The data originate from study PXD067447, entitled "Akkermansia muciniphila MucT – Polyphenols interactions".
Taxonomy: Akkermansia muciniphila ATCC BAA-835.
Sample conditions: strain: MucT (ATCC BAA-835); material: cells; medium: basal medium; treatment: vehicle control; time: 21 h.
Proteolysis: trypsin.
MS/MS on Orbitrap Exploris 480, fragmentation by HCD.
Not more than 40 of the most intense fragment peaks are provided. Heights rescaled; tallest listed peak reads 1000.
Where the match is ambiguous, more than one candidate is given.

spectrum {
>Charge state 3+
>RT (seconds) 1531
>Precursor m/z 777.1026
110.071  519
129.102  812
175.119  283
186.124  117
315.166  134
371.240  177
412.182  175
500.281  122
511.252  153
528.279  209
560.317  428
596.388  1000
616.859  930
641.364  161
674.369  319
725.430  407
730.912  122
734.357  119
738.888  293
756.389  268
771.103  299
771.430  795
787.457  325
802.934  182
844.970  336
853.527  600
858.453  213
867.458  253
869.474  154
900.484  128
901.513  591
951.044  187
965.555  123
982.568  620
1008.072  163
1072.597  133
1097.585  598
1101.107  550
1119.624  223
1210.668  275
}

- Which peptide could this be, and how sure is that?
  KGENVIDILDLHEKEPKPVR, probability 99%

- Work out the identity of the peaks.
  imm. H = 110.071, y1 = 175.119, b2 = 186.124, b3 = 315.166, y3 = 371.240, b4-NH3 = 412.182, a5 = 500.281, b5-NH3 = 511.252, b5 = 528.279, y9^2+ = 560.317, y5 = 596.388, y10^2+ = 616.859, b6 = 641.364, b12^2+ = 674.369, y6 = 725.430, y12^2+ = 730.912, b13^2+ = 738.888, b7 = 756.389, prec-H2O^3+ = 771.103, prec-NH3^3+ = 771.430, y13^2+ = 787.457, b14^2+ = 802.934, y14^2+ = 844.970, y7 = 853.527, b15-H2O^2+ = 858.453, b15^2+ = 867.458, b8 = 869.474, y15^2+ = 901.513, y16^2+ = 951.044, y17^2+ = 1008.072, y18^2+ = 1072.597, b10 = 1097.585, y19^2+ = 1101.107, y9 = 1119.624, b11 = 1210.668